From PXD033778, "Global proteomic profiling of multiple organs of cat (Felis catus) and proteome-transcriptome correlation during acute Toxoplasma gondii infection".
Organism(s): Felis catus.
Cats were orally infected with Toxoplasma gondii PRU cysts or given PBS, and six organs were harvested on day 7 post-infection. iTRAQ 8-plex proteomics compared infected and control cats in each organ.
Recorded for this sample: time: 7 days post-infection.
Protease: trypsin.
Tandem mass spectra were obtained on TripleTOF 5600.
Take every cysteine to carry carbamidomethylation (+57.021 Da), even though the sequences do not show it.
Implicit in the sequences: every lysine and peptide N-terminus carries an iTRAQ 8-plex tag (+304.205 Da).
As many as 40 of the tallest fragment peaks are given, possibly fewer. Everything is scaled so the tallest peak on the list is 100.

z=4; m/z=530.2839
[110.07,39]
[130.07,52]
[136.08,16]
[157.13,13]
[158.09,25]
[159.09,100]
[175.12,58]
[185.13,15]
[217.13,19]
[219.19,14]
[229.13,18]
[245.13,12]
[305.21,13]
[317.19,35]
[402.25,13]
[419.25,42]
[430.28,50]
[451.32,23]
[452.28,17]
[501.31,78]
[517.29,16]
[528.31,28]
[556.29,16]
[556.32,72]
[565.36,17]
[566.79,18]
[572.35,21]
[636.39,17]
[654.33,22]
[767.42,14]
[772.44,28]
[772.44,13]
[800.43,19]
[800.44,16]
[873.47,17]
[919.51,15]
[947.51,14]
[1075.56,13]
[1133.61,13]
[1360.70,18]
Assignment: NHPFFQGLDWAALAAR (high)
Chemical formula: C92[13C]7H144N27[15N]O24; Precursor mass error: -2.3 ppm; Protein match: Ribosomal protein S6 kinase (RPS6KA4, A0ABI7ZET0); Organism: Felis catus; Neutral mass: 2117.106 Da; Order not shown by the fragments: P3-F4
Explained peaks: 175.12 y1; 317.19 y3; 430.28 y4; 501.31 y5; 572.35 y6; 873.47 y8; 419.25 b1; 556.32 b2; 800.43 b4; 947.51 b5; 1075.56 b6; 566.79 b7(2+); 1360.70 b9; 158.09 y1-17; 229.13 y2-17; 528.31 a2; 772.44 a4; 919.51 a5; 157.13 internal AL-28; 185.13 internal AL; 110.07 Imm-H; 159.09 Imm-W